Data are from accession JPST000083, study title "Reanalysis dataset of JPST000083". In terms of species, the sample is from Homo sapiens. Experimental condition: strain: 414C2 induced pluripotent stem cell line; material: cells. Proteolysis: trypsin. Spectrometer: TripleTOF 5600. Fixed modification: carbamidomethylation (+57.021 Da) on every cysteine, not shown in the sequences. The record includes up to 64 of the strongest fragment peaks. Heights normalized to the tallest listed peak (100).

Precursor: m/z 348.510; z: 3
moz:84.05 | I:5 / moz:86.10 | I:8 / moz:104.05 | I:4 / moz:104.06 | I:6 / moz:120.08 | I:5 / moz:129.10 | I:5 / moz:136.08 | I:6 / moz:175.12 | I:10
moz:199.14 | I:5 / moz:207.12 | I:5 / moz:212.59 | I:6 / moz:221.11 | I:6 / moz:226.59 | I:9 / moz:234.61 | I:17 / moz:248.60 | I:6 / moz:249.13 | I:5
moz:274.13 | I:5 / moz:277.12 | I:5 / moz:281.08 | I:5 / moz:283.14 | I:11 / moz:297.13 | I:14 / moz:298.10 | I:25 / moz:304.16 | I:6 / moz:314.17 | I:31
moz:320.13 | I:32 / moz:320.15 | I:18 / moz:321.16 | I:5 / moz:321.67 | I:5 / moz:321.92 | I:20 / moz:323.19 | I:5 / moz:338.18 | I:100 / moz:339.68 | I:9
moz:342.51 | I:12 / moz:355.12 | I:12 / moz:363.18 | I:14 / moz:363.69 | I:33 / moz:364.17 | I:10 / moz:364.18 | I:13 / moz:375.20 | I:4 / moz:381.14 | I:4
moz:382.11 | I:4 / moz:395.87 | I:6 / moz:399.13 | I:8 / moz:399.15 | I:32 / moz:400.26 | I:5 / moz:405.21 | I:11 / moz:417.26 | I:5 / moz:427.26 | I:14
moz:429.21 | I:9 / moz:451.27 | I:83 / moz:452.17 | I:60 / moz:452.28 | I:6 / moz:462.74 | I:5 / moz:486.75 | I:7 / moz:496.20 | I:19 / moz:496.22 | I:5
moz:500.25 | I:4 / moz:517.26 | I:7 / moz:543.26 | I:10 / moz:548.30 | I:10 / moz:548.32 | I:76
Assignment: CHTPPLYR (confident, 99%)
Formula: C46H70N14O12S
Monoisotopic mass: 1042.5018 Da
Backbone bonds with an ion: 6 of 7
Protein's organism: Homo sapiens
Order not shown by the fragments: C1-H2
Interpreted peaks: 86.10 imm L/I | 136.08 imm Y | 175.12 y1 | 248.60 b4(2+) | 297.13 b5(2+) | 298.10 b2 | 321.16 y2-NH3 | 323.19 y5(2+) | 338.18 y2 | 342.51 prec-H2O(3+) | 381.14 b3-H2O | 399.15 b3 | 451.27 y3 | 496.20 b4 | 548.32 y4